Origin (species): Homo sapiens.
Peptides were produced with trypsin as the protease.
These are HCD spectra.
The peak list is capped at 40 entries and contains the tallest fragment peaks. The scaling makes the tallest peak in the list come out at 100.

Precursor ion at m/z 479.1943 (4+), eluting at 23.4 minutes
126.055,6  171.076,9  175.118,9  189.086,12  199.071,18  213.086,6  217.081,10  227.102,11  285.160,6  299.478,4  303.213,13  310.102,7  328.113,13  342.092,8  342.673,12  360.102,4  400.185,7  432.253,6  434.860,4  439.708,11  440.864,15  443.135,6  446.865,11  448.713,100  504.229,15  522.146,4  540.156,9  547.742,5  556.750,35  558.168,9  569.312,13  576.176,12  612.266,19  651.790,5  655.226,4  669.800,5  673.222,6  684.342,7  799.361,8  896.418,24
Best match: ESEDDPESEPDDHEKR
Conf.: 99%
Could also be: nothing close
PTMs: none | Molecular formula: C75H112N22O37 | Theoretical neutral mass: 1912.7559 Da | Matched intensity: 87% | Protein match: Intron Large complex component GCFC2 (GCFC2, P16383) | Residues: 173-188 | Taxon: Homo sapiens | Precursor neutral mass: 1912.748 Da | Order taken from the database: E1-S2, E3-D5, S8-E9
Labelled peaks:
175.118  y_1
189.086  a_2
199.071  b_2-H2O
213.086  int. DP
217.081  b_2
227.102  int. PE
285.160  y_4++
299.478  y_7+++
303.213  y_2
328.113  b_3-H2O
342.092  int. EDD-H2O
342.673  y_5++
360.102  int. EDD
400.185  y_6++
432.253  y_3
439.708  y_7-H2O++
443.135  b_4-H2O
446.865  y_11+++
448.713  y_7++
504.229  y_8-H2O++
547.742  y_9-H2O++
556.750  y_9++
558.168  b_5-H2O
569.312  y_4
576.176  b_5
612.266  y_10-H2O++
669.800  y_11++
673.222  b_6
684.342  y_5
799.361  y_6
896.418  y_7